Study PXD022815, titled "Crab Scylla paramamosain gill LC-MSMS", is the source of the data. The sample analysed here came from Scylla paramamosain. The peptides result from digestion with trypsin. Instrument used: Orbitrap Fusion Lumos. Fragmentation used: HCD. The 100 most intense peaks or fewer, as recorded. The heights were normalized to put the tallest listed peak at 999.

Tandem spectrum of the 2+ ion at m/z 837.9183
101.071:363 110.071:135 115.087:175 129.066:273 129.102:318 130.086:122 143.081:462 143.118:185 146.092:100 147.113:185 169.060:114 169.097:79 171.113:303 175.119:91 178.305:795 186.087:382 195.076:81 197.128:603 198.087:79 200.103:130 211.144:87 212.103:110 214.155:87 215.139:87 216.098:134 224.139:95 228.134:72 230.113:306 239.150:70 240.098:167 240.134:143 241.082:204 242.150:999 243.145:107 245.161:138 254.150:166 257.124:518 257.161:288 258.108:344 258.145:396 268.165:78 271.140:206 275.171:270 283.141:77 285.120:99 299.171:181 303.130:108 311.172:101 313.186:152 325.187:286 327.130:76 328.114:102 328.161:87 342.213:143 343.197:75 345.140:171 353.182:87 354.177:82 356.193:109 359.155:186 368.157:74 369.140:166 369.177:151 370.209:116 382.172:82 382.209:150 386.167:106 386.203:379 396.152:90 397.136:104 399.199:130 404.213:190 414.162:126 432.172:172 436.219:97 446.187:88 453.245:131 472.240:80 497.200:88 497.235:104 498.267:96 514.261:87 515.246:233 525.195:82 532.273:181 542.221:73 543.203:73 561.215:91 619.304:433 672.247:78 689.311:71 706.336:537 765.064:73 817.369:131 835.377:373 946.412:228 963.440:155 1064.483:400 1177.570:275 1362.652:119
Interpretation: AAVAGQLTQESSQEQK (prob. 99%)
Modifications: none; Chemical formula: C68H115N21O28; Mass error: +0.0 ppm; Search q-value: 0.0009; From protein: 2-oxo-4-hydroxy-4-carboxy-5-ureidoimidazoline decarboxylase (O3P69_011517, A0AAW0T759); Species: Scylla paramamosain; Precursor neutral mass: 1673.822 Da; Residues whose order the peaks leave open: none
Ion assignments:
- imm Q, 101.071
- a2, 115.087
- y1-H2O, 129.102
- y1-NH3, 130.086
- b2, 143.081
- y1, 147.113
- a3, 214.155
- b3-H2O, 224.139
- int(VAG), 228.134
- b3, 242.150
- int(AGQ), 257.124
- y2-H2O, 257.161
- y2-NH3, 258.145
- y2, 275.171
- int(SSQ-H2O), 285.120
- int(GQL), 299.171
- int(SSQ), 303.130
- b4, 313.186
- int(QLT-H2O), 325.187
- int(QES-H2O), 327.130
- a5, 342.213
- int(QLT), 343.197
- int(QES), 345.140
- int(VAGQ), 356.193
- int(TQE), 359.155
- int(QEQ-H2O), 368.157
- b5, 370.209
- int(QEQ), 386.167
- y3-H2O, 386.203
- y3, 404.213
- int(QESS), 432.172
- int(TQES), 446.187
- int(LTQE), 472.240
- b6, 498.267
- y4-H2O, 514.261
- y4-NH3, 515.246
- y4, 532.273
- y5, 619.304
- y6-NH3, 689.311
- y6, 706.336
- y7-H2O, 817.369
- y7, 835.377
- y8-NH3, 946.412
- y8, 963.440
- y9, 1064.483
- y10, 1177.570
- y12, 1362.652